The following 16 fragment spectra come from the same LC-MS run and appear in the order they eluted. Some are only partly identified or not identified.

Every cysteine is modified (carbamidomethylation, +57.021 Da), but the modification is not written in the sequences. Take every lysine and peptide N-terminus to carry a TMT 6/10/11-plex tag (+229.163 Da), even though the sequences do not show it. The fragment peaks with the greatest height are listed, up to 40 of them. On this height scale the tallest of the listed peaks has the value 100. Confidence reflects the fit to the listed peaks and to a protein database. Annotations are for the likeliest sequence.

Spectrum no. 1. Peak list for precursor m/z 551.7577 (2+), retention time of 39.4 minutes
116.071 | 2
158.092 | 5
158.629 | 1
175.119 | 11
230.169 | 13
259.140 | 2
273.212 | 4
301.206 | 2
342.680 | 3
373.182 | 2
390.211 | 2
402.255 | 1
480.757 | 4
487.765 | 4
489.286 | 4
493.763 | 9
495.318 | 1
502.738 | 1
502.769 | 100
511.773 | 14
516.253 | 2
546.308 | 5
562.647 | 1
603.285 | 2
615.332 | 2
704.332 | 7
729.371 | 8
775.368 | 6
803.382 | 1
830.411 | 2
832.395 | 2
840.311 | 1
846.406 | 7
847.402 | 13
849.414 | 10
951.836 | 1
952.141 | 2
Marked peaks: 158.09 y1-17; 175.12 y1; 230.17 tag ion; 259.14 y2-17; 273.21 a1; 301.21 b1; 373.18 y3-17; 390.21 y3; 402.26 b2; 489.29 b3; 502.77 prec-98^2; 516.25 y5-98; 546.31 b4; 603.29 y6-98; 615.33 b5-98; 704.33 y7-98; 729.37 b6-98
Matches:
1. ATSGS[+79.9663]NTR	very high, 99%

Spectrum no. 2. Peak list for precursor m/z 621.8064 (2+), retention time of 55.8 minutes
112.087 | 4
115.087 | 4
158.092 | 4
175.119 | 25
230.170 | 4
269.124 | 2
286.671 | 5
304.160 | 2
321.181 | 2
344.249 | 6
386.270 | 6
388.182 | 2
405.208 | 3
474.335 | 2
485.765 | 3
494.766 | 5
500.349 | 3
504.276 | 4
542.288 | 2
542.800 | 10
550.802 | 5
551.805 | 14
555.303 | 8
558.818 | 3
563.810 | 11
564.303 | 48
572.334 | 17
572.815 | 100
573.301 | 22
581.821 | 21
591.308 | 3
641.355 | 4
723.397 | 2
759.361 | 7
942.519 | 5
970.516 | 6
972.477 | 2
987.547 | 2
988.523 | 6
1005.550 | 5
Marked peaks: 112.09 imm R-17; 158.09 y1-17; 175.12 y1; 230.17 tag ion; 304.16 y2; 321.18 b4-98^2; 386.27 b1; 388.18 y3-17; 405.21 y3; 485.77 b7-98^2; 504.28 y4; 555.30 b3-17; 572.33 b3; 572.82 prec-98^2; 573.30 y5-98; 641.36 b4-98; 759.36 y7-98; 970.52 b7-98
Matches:
1. RADS[+79.9663]VTER	very high, 99%

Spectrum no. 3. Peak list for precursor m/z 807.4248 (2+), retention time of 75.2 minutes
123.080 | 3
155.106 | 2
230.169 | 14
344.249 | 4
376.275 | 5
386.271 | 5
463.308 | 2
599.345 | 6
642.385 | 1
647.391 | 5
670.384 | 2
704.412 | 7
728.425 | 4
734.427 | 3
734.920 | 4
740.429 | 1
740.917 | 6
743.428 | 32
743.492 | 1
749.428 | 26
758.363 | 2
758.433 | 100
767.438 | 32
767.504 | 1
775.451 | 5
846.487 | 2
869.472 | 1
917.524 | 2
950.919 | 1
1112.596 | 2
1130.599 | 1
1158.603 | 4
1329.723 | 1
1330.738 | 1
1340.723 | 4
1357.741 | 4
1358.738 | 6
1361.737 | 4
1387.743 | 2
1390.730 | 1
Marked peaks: 230.17 tag ion; 376.28 y1; 386.27 b1; 463.31 y2; 599.35 b4-98; 647.39 y4; 670.38 b5-98; 704.41 y5; 758.43 prec-98^2; 775.45 y6; 846.49 y7; 869.47 b8-98; 917.52 y8; 1130.60 y11-98
Matches:
1. RGSS[+79.9663]AAAGPSSK	low, 60%
2. RGS[+79.9663]SAAAGPSSK	very low, 35%
These differ only in where the modification sits.

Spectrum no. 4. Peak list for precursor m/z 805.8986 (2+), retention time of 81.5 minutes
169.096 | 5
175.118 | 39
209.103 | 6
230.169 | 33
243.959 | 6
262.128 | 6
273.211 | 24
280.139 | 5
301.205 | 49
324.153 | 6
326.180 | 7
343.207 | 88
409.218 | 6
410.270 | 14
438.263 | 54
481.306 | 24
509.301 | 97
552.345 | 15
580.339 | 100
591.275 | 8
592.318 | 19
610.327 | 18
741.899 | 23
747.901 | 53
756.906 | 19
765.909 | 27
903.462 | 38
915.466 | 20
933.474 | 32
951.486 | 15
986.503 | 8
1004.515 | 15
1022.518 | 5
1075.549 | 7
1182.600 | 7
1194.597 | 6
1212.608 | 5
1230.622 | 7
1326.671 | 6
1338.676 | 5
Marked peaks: 169.10 AP internal; 175.12 y1; 209.10 HA internal; 230.17 tag ion; 273.21 a1; 280.14 HAA internal; 301.21 b1; 324.15 PPE internal; 326.18 y3-17; 343.21 y3; 410.27 a2; 438.26 b2; 481.31 a3; 509.30 b3; 552.35 a4; 580.34 b4; 610.33 y6-98; 756.91 prec-98^2; 933.47 y9-98; 1004.52 y10-98; 1075.55 y11-98; 1212.61 y12-98
Matches:
1. AHAAPPEPST[+79.9663]PAR	moderate, 80%
2. AHAAPPEPS[+79.9663]TPAR	very low, 15%
These differ only in where the modification sits.

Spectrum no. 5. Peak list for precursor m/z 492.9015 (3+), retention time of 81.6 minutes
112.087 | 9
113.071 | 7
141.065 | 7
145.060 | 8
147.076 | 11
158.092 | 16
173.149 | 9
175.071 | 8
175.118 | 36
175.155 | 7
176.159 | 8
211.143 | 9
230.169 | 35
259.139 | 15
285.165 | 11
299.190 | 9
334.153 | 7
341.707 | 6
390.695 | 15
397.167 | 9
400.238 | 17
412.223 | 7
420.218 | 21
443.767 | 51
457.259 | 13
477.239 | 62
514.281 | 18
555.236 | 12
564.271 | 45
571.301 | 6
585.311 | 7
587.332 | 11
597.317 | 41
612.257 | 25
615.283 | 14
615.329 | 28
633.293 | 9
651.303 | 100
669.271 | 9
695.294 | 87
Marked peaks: 112.09 imm R-17; 145.06 SG internal; 147.08 SS-28 internal; 158.09 y1-17; 175.07 SS internal; 175.12 y1; 230.17 tag ion; 259.14 y2-17; 397.17 b1; 400.24 b2-98; 420.22 y4; 457.26 b3-98; 477.24 y5; 514.28 b4-98; 555.24 b3; 564.27 y6; 612.26 b4; 615.33 b5-98; 633.29 y7-18; 651.30 y7; 695.29 b5-18
Matches:
1. S[+79.9663]TGGTISSGGSTR	high, 90%
2. ST[+79.9663]GGTISSGGSTR	very low, 10%
These differ only in where the modification sits.

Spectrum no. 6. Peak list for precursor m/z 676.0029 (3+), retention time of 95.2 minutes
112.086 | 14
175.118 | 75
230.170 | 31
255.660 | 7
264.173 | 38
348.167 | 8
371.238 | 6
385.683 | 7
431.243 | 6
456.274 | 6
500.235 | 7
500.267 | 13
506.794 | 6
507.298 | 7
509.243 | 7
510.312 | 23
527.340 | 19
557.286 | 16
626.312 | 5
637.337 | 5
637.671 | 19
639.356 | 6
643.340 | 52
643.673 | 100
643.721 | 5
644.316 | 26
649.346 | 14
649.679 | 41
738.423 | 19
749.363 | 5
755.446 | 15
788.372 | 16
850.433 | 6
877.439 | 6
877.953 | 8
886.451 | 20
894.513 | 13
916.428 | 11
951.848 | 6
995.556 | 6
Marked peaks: 112.09 imm R-17; 175.12 y1; 230.17 tag ion; 255.66 y4-17^2; 264.17 y4^2; 431.24 b3; 456.27 y8^2; 500.27 b4-98; 506.79 y9^2; 507.30 y9^2 13C; 510.31 y4-17; 527.34 y4; 557.29 b5-98; 639.36 y5-17; 643.34 prec-98^3; 643.67 prec-98^3 13C; 644.32 b6-98; 738.42 y6-17; 755.45 y6; 788.37 b8-98; 894.51 y8-17; 916.43 b9-98; 995.56 y9-17
Matches:
1. SGGS[+79.9663]GSSGQTGVVEPVRR	low, 40%
2. SGGSGS[+79.9663]SGQTGVVEPVRR	very low, 35%
3. SGGSGSS[+79.9663]GQTGVVEPVRR	very low, 20%
These differ only in where the modification sits.

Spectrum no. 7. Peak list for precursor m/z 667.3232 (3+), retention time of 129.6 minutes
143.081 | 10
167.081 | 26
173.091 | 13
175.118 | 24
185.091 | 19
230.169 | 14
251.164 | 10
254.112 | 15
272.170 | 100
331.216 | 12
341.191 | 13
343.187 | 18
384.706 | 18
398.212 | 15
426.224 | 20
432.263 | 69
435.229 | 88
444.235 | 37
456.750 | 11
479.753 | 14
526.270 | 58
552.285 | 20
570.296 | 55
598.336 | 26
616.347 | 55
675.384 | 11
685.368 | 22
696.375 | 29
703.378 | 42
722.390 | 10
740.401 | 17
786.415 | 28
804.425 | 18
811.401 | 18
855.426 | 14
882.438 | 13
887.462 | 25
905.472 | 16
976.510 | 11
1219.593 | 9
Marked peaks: 143.08 AA internal; 167.08 PS-18 internal; 173.09 TA internal; 175.12 y1; 185.09 PS internal; 230.17 tag ion; 272.17 y2; 331.22 b1; 341.19 y3-98; 432.26 b2; 570.30 y6-98; 598.34 b4-18; 616.35 b4; 675.38 a5; 685.37 b5-18; 703.38 b5; 740.40 y8-98; 786.42 b6-18; 804.43 b6; 855.43 y9-98; 887.46 b7-18; 905.47 b7; 976.51 b8; 1219.59 b11
Matches:
1. TTPSSTTAADGLGATS[+79.9663]PR	very high, 98%

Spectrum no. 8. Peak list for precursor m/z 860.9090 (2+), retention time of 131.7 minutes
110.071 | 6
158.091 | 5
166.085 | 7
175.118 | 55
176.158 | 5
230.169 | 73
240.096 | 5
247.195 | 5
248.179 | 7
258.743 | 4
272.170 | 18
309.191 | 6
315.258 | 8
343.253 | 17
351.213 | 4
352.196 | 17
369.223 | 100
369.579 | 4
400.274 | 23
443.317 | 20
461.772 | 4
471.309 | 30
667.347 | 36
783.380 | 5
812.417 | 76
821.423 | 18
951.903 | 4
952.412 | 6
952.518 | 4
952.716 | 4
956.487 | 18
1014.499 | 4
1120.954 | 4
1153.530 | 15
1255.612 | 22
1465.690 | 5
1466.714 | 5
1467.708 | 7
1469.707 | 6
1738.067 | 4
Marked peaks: 158.09 y1-17; 175.12 y1; 230.17 tag ion; 272.17 y2; 315.26 a1; 343.25 b1; 351.21 y3-18; 352.20 y3-17; 369.22 y3; 400.27 b2; 443.32 a3; 471.31 b3; 667.35 y7-98; 956.49 b8
Matches:
1. LGAPEGSDGSAT[+79.9663]PPR	moderate, 65%
2. LGAPEGSDGS[+79.9663]ATPPR	very low, 30%
These differ only in where the modification sits.

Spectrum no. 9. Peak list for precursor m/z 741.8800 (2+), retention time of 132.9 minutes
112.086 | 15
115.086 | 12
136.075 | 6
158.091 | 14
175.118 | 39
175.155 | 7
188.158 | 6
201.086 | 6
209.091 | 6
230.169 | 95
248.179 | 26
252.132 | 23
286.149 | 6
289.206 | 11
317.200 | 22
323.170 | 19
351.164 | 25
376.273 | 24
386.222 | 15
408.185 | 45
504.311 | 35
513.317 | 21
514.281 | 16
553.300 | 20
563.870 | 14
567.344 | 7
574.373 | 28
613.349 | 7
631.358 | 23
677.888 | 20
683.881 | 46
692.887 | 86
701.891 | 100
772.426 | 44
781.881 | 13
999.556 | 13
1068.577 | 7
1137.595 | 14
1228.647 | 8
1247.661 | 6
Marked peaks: 112.09 imm R-17; 158.09 y1-17; 175.12 y1; 230.17 tag ion; 286.15 y3-17; 289.21 a1; 317.20 b1; 386.22 b2-98; 514.28 b3-98; 613.35 b4-98; 692.89 prec-98^2; 772.43 y8; 999.56 y10; 1068.58 y11-98
Matches:
1. SS[+79.9663]QVPTGTLGAR	high, 90%

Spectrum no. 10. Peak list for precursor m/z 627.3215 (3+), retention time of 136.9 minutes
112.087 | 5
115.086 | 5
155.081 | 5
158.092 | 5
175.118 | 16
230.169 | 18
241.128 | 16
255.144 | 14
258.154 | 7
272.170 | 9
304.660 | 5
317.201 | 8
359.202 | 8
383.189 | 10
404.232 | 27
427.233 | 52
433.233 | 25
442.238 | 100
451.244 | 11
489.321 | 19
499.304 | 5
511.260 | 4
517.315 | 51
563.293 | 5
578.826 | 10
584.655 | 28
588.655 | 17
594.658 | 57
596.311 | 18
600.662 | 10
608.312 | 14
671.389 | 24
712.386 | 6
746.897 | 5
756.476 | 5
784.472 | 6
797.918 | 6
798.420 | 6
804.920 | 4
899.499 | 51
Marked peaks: 112.09 imm R-17; 155.08 PG internal; 158.09 y1-17; 175.12 y1; 230.17 tag ion; 255.14 y2-17; 258.15 TR internal; 272.17 y2; 317.20 b1; 359.20 y3; 383.19 PGID internal; 404.23 b2; 442.24 y4-18; 489.32 a3; 499.30 b3-18; 517.32 b3; 578.83 b9^2; 594.66 prec-98^3; 671.39 b5; 712.39 b12-98^2; 756.48 a6; 784.47 b6; 899.50 b7
Matches:
1. SSLPGIDTRPS[+79.9663]TSPR	high, 90%

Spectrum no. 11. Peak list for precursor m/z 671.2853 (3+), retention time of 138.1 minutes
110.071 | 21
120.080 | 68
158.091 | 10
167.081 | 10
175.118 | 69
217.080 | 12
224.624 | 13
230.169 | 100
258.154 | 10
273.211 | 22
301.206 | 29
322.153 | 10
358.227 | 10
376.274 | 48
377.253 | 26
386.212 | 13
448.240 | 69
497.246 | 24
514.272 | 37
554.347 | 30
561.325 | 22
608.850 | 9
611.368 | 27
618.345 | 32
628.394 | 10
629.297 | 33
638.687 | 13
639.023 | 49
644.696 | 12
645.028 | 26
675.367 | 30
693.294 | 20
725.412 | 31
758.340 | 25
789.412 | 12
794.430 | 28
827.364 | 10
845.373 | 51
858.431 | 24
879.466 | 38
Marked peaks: 120.08 imm F; 158.09 y1-17; 175.12 y1; 230.17 tag ion; 258.15 y2-64; 273.21 a1; 301.21 b1; 322.15 y2; 386.21 y3-64; 448.24 b2; 514.27 y4-64; 554.35 b4-64; 561.33 b3; 611.37 b5-64; 618.35 b4; 629.30 y5-64; 675.37 b5; 693.29 y5; 725.41 b6-64; 758.34 y6-64; 789.41 b6; 858.43 b7-18
Matches:
1. AM[+15.9949]LGGNSFS[+79.9663]EDQQM[+15.9949]R	low, 55%
2. AM[+15.9949]LGGNS[+79.9663]FSEDQQM[+15.9949]R	low, 45%
These differ only in where the modification sits.

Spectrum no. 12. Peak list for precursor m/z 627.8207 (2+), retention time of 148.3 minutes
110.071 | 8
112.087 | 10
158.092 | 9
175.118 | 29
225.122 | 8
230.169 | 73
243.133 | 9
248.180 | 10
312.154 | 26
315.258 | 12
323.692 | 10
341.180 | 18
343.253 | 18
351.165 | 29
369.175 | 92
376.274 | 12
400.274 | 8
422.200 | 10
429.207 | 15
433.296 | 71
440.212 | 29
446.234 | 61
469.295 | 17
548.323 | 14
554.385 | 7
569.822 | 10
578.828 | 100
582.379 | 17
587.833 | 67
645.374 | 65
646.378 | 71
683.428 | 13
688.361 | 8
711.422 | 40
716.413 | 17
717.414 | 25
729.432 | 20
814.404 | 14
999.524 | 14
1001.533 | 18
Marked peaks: 112.09 imm R-17; 158.09 y1-17; 175.12 y1; 230.17 tag ion; 315.26 a1; 343.25 b1; 400.27 b2; 429.21 y4-17; 446.23 y4; 469.30 b3-98; 578.83 prec-98^2; 582.38 b4-98; 688.36 y6; 711.42 b5-98; 814.40 y8-98
Matches:
1. LGS[+79.9663]LEPSSR	very high, 98%

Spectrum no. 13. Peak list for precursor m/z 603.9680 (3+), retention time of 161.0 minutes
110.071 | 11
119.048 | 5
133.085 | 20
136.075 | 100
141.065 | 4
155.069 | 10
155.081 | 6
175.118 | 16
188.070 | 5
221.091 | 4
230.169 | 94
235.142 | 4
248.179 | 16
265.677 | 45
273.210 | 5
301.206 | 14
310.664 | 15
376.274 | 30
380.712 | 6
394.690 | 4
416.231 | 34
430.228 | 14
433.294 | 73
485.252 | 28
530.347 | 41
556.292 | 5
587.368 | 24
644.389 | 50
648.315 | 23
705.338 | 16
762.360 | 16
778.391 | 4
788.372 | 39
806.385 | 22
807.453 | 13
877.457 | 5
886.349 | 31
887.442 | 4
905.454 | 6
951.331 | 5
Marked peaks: 136.08 imm Y; 155.08 GP internal; 221.09 YG internal; 230.17 tag ion; 265.68 y3^2; 273.21 a1; 301.21 b1; 376.27 y1; 416.23 b2; 433.29 y2; 485.25 b3-98; 530.35 y3; 587.37 y4; 644.39 y5; 648.32 b4-98; 705.34 b5-98; 806.39 b6-98; 807.45 y6; 886.35 b6-18; 905.45 b7-98
Matches:
1. ADS[+79.9663]YGTVYGGPGK	very high, 99%

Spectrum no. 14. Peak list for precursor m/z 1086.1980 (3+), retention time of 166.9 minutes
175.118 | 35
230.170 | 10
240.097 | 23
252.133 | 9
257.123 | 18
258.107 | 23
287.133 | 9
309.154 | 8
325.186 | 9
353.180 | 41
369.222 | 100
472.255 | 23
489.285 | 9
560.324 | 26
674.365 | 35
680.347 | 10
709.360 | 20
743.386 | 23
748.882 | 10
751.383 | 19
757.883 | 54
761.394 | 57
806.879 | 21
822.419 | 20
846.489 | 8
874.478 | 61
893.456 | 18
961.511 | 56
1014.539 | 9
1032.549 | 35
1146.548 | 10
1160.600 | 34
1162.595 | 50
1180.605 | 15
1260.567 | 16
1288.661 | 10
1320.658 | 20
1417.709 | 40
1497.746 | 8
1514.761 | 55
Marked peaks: 175.12 y1; 230.17 tag ion; 240.10 QE-18 internal; 252.13 PPG internal; 257.12 QQ internal; 258.11 QE internal; 287.13 SAQ internal; 325.19 VQP internal; 353.18 PPGT internal; 369.22 y3; 489.29 b3; 560.32 b4; 674.37 b5; 680.35 y8-98; 709.36 y17-98^2; 743.39 b6-18; 751.38 y9-98; 757.88 y18-98^2; 761.39 b6; 806.88 y18^2; 822.42 y10-98; 846.49 a7; 874.48 b7; 893.46 y11-98; 961.51 b8; 1014.54 b9-18; 1032.55 b9; 1160.60 b10; 1162.60 y14-98; 1260.57 y14; 1288.66 b11; 1320.66 y16-98; 1417.71 b12; 1514.76 y18-98
Matches:
1. TSAANSLSAQQEVQPPGTPTAAAAGAGGS[+79.9663]PPR	very high, 99%

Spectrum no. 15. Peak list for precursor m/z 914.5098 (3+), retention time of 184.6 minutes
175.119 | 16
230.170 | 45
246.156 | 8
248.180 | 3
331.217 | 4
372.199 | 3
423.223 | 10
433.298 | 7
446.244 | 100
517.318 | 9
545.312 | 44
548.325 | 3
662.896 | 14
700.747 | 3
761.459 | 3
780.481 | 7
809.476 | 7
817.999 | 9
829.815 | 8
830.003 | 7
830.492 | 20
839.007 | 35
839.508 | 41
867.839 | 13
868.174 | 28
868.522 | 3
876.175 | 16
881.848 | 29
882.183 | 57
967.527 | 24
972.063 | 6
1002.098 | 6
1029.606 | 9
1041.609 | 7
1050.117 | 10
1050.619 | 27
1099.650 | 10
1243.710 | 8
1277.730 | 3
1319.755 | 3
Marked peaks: 175.12 y1; 230.17 tag ion; 246.16 y2; 331.22 b1; 372.20 y4-98; 423.22 PPLD internal; 446.24 b2; 517.32 a3; 545.31 b3; 662.90 b8^2; 780.48 PPLDK internal; 809.48 y8-98; 839.01 y14-98^2; 839.51 y14-98^2 13C; 881.85 prec-98^3; 882.18 prec-98^3 13C; 967.53 b7; 1050.12 b16-17^2; 1099.65 y19-98^2; 1319.76 y13-98
Matches:
1. TDVPPLDKPLQTAPALRGS[+79.9663]AR	high, 95%

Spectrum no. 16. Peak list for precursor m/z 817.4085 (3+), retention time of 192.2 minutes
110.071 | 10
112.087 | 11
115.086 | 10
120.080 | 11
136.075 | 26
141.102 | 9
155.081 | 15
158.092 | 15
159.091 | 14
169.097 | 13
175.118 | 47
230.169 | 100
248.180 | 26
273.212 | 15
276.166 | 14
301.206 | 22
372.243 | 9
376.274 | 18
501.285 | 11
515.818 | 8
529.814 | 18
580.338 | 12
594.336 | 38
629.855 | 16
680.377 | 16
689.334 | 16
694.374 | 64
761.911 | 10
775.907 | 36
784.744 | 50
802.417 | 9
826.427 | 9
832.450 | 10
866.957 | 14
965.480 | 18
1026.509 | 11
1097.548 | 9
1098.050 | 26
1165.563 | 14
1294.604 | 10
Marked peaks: 112.09 imm R-17; 136.08 imm Y; 158.09 y1-17; 159.09 imm W; 175.12 y1; 230.17 tag ion; 273.21 a1; 276.17 y2; 301.21 b1; 372.24 b2; 501.29 b3; 529.81 b6^2; 594.34 b7^2; 629.86 b8^2; 689.33 y6-98; 694.37 b9^2; 775.91 b10^2; 784.74 prec-98^3; 802.42 y7-98; 832.45 b11^2; 866.96 b12-98^2; 965.48 y8-98; 1026.51 y16-98^2; 1165.56 y10-98; 1294.60 y11-98
Matches:
1. AAEKAEEAEYLS[+79.9663]AWSTR	low, 60%
2. AAEKAEEAEYLSAWS[+79.9663]TR	very low, 35%
These differ only in where the modification sits.

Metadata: The specimen is from Chlamydomonas reinhardtii. Recorded for this sample: method: TMT 6-plex, Q Exactive Plus. The protease used was trypsin. Frag. method: HCD.